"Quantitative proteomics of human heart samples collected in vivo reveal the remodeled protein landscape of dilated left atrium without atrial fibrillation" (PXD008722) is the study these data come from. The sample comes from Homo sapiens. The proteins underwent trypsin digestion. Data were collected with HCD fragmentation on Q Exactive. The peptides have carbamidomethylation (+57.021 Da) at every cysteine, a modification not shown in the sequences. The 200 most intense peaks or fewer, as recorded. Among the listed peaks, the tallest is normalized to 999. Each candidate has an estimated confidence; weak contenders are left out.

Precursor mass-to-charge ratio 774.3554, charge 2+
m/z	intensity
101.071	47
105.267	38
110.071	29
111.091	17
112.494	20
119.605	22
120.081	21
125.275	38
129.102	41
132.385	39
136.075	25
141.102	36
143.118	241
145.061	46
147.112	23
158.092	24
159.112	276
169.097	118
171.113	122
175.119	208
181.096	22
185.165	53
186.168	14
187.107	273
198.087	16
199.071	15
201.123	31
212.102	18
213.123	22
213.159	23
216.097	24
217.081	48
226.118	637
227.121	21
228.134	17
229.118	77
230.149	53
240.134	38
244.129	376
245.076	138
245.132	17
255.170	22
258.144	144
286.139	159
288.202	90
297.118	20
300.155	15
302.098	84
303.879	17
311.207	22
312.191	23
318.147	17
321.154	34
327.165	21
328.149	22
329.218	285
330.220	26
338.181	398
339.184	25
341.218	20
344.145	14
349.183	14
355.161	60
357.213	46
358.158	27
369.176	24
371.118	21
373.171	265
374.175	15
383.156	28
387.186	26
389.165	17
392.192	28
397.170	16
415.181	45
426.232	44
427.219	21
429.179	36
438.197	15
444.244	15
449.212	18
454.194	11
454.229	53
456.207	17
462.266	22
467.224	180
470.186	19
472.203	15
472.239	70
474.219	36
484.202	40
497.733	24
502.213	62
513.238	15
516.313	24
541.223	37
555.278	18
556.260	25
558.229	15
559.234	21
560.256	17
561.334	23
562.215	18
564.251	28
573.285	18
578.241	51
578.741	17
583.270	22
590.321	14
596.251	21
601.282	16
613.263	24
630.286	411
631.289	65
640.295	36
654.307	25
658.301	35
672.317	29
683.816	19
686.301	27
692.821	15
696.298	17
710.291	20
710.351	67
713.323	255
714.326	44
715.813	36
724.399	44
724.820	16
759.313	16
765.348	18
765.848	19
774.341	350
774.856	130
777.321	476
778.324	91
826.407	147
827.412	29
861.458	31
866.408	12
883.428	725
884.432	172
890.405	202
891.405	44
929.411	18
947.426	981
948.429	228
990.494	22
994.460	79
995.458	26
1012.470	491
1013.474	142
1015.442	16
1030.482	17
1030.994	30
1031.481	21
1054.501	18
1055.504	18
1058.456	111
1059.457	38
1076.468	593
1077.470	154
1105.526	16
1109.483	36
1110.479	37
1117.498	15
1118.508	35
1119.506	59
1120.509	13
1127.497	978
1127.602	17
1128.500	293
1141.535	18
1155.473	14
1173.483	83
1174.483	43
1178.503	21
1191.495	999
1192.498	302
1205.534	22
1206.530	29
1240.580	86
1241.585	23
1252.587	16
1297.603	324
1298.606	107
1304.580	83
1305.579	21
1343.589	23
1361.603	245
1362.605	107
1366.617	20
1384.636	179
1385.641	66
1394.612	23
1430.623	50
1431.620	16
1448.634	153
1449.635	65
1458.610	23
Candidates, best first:
  VSGLDEGLM[Oxidation]YEYR | 99%
Modifications: oxidation on M9 | Elemental formula: C67H102N16O24S | Precursor error: -0.7 ppm | Cleavages seen: 12 of 12 | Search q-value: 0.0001 | Protein: Titin (TTN, Q8WZ42) | Precursor neutral mass: 1546.696 Da | Order taken from the database: none
Fragment assignments: 175.119 -> y1, 338.181 -> y2, 467.224 -> y3, 630.286 -> y4, 777.321 -> y5, 890.405 -> y6, 947.426 -> y7, 474.219 -> y7^2, 1076.468 -> y8, 1191.495 -> y9, 596.251 -> y9^2, 1304.580 -> y10, 1361.603 -> y11, 1448.634 -> y12, 724.820 -> y12^2, 187.107 -> b2, 244.129 -> b3, 357.213 -> b4, 472.239 -> b5, 601.282 -> b6, 658.301 -> b7, 158.092 -> y1-17, 321.154 -> y2-17, 449.212 -> y3-18, 613.263 -> y4-17, 713.323 -> y5-64, 759.313 -> y5-18, 826.407 -> y6-64, 883.428 -> y7-64, 929.411 -> y7-18, 1012.470 -> y8-64, 1058.456 -> y8-18, 1127.497 -> y9-64, 1173.483 -> y9-18, 564.251 -> y9-64^2, 1240.580 -> y10-64, 1297.603 -> y11-64, 1343.589 -> y11-18, 1384.636 -> y12-64, 1430.623 -> y12-18, 692.821 -> y12-64^2, 715.813 -> y12-18^2, 169.097 -> b2-18, 226.118 -> b3-18, 454.229 -> b5-18, 583.270 -> b6-18, 640.295 -> b7-18, 159.112 -> a2, 329.218 -> a4, 444.244 -> a5, 573.285 -> a6, 765.348 -> precursor-18^2, 765.848 -> precursor-17^2, 143.118 -> int. GL-28, 145.061 -> int. SG, 171.113 -> int. GL, 201.123 -> int. LD-28, 217.081 -> int. DE-28, 229.118 -> int. LD, 240.134 -> int. SGL-18, 245.076 -> int. DE, 258.144 -> int. SGL, 286.139 -> int. GLD, 300.155 -> int. EGL, 302.098 -> int. DEG, 318.147 -> int. GLM[Oxidation], 358.158 -> int. LDE, 373.171 -> int. SGLD, 415.181 -> int. GLDE, 136.075 -> imm Y, 227.121 -> b3-18 isotope, 245.132 -> b3 isotope, 330.220 -> a4 isotope, 339.184 -> y2 isotope, 374.175 -> int. SGLD isotope, 631.289 -> y4 isotope, 714.326 -> y5-64 isotope, 778.324 -> y5 isotope, 827.412 -> y6-64 isotope, 884.432 -> y7-64 isotope, 891.405 -> y6 isotope, 948.429 -> y7 isotope, 1013.474 -> y8-64 isotope, 1059.457 -> y8-18 isotope, 1077.470 -> y8 isotope, 1128.500 -> y9-64 isotope, 1174.483 -> y9-18 isotope, 1192.498 -> y9 isotope, 1241.585 -> y10-64 isotope, 1298.606 -> y11-64 isotope, 1305.579 -> y10 isotope, 1362.605 -> y11 isotope, 1385.641 -> y12-64 isotope, 1431.620 -> y12-18 isotope, 1449.635 -> y12 isotope